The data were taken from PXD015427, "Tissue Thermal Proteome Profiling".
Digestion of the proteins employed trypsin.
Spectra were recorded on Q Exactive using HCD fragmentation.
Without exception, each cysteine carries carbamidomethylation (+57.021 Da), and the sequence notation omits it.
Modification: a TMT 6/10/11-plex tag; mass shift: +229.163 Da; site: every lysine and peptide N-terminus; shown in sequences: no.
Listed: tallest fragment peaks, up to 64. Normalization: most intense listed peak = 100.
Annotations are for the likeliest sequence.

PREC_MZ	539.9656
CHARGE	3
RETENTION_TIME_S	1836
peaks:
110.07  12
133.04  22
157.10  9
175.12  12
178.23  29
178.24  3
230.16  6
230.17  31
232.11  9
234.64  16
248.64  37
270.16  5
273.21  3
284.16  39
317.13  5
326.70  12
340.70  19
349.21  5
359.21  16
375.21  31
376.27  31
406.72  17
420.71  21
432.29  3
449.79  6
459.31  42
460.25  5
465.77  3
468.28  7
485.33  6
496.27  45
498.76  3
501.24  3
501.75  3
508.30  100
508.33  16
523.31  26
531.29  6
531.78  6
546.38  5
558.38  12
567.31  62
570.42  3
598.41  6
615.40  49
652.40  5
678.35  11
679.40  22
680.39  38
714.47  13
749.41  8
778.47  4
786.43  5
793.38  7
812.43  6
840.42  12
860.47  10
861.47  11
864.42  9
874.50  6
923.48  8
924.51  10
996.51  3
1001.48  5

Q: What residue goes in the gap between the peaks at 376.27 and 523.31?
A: Gap 147.04: methionine (M) with oxidation, residue mass 147.04.

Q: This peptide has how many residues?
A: 10 amino acid residues.

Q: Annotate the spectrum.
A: 376.27 = y1, 523.31 = y2, 679.40 = y4, 778.47 = y5, 359.21 = b1, 496.27 = b2, 248.64 = b2^2+, 567.31 = b3, 284.16 = b3^2+, 680.39 = b4, 340.70 = b4^2+, 840.42 = b5, 420.71 = b5^2+, 996.51 = b7, 498.76 = b7^2+, 459.31 = y2-CH4SO, 558.38 = y3-CH4SO, 615.40 = y4-CH4SO, 714.47 = y5-CH4SO, 874.50 = y6-CH4SO, 468.28 = a2, 652.40 = a4, 812.43 = a5, 317.13 = internal-CVG, 110.07 = imm H, 133.04 = imm C(cam), 230.17 = whole tag

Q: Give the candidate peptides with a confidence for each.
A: Q(+0.98)HALCVGVM(+15.99)K, 0.99

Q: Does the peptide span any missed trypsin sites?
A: No missed cleavages.

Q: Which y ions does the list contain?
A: y1, y2, y4 and y5.